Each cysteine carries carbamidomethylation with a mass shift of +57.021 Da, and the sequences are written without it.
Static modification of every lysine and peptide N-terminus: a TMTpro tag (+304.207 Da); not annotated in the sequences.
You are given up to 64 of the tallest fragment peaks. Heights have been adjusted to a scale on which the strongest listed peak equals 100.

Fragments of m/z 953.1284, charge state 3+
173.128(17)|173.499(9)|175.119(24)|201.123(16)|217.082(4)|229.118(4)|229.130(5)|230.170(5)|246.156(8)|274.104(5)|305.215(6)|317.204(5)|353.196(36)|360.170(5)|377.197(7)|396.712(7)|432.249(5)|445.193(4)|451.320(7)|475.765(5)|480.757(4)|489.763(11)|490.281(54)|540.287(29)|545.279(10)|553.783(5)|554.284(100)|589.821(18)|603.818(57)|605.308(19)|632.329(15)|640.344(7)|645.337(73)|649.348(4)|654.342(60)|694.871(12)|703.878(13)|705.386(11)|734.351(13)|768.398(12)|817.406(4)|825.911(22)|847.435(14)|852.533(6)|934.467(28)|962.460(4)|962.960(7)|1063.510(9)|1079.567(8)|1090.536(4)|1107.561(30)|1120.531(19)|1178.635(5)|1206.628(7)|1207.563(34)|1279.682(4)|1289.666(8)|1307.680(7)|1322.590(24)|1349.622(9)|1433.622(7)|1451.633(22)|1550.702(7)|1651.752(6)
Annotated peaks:
175.119 → y1 +R
246.156 → y2 +A
377.197 → y3 +M
490.281 → y4 +L
605.308 → y5 +D
734.351 → y6 +E
847.435 → y7 +L
934.467 → y8 +S
1063.510 → y9 +E
1120.531 → y10 +G
1207.563 → y11 +S
1322.590 → y12 +D
1451.633 → y13 +E
1550.702 → y14 +V
1651.752 → y15 +T
705.386 → b3 +RED
353.196 → b3(2+)
396.712 → b4(2+) +S
489.763 → b6(2+) +VS
1107.561 → b7 +E
554.284 → b7(2+)
1206.628 → b8 +V
603.818 → b8(2+)
1307.680 → b9 +T
654.342 → b9(2+)
703.878 → b10(2+) +V
768.398 → b11(2+) +E
825.911 → b12(2+) +D
962.460 → b15(2+) +SGE
229.130 → y2-17
360.170 → y3-17
1433.622 → y13-18
480.757 → b6-18(2+)
1090.536 → b7-17
545.279 → b7-18(2+)
1289.666 → b9-18
645.337 → b9-18(2+)
694.871 → b10-18(2+)
1079.567 → a7
1178.635 → a8
1279.682 → a9
173.128 → internal VT-28
201.123 → internal VT
217.082 → internal SE
229.118 → internal EV
274.104 → internal SGE
445.193 → internal TVED
305.215 → tag ion
962.960 → b15(2+) iso1
Candidates, best first:
1. REDSVSEVTVEDSGESLEDLMAR: 0.99
Error: +0.5 ppm
Share of listed intensity explained: 87%
Bonds covered: 19 of 22
Residues the ladder does not order: R1-D3, V5-S6

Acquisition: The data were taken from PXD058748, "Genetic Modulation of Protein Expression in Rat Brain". Origin (species): Rattus norvegicus. Sample conditions: material: whole brain. The peptides come from proteins digested with trypsin. The fragmentation method was HCD, and the measurements were made on Orbitrap Fusion.